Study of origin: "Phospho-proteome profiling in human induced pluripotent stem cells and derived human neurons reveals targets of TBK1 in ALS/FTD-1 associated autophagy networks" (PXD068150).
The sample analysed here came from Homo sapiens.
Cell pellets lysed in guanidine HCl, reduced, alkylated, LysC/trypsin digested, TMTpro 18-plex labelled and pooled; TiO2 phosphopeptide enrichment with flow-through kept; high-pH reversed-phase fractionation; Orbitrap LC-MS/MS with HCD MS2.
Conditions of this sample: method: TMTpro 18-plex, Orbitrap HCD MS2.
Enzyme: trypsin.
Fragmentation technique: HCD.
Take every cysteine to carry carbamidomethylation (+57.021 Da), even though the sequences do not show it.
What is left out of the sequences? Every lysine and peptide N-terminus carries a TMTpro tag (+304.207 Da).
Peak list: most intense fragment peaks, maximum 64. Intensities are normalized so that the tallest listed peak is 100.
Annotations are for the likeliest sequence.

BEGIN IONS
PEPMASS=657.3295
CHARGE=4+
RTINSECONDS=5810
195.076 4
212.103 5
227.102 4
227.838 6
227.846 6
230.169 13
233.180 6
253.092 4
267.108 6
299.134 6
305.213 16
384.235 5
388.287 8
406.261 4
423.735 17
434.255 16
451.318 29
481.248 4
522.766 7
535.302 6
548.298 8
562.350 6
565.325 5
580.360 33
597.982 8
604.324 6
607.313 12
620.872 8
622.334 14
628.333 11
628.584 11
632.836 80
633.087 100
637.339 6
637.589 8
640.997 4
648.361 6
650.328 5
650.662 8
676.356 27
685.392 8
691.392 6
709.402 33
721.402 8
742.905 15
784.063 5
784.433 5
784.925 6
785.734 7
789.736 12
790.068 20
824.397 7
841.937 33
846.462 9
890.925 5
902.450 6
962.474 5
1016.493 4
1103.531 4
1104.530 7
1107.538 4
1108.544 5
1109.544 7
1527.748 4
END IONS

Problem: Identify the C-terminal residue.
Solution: K, lysine.

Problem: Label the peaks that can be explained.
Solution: 451.318 (y1 +K), 580.360 (y2 +E), 709.402 (y3 +E), 846.462 (y4 +H), 423.735 (y4²⁺), 481.248 (y5²⁺ +D), 434.255 (b1 +E), 535.302 (b2 +T), 622.334 (b3 +S), 721.402 (b4 +V), 620.872 (b6²⁺ +SK), 685.392 (b7²⁺ +E), 742.905 (b8²⁺ +D), 890.925 (b10²⁺ +T(+79.97)D), 562.350 (y2-H2O), 691.392 (y3-H2O), 522.766 (y6-H3PO4²⁺), 604.324 (b3-H2O), 841.937 (b10-H3PO4²⁺), 406.261 (a1), 632.836 (prec-H3PO4⁴⁺), 253.092 (int. DH), 267.108 (int. HE), 305.213 (tag ion), 633.087 (prec-H3PO4⁴⁺ M+1)

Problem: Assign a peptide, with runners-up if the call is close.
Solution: ETSVSKEDT(+79.97)DHEEK
Estimated confidence: confident, 99%

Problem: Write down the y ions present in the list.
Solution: y1, y2, y3, y4 and y5.

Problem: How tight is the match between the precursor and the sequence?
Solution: m/z (calc) = 657.3321; error = -3.9 ppm.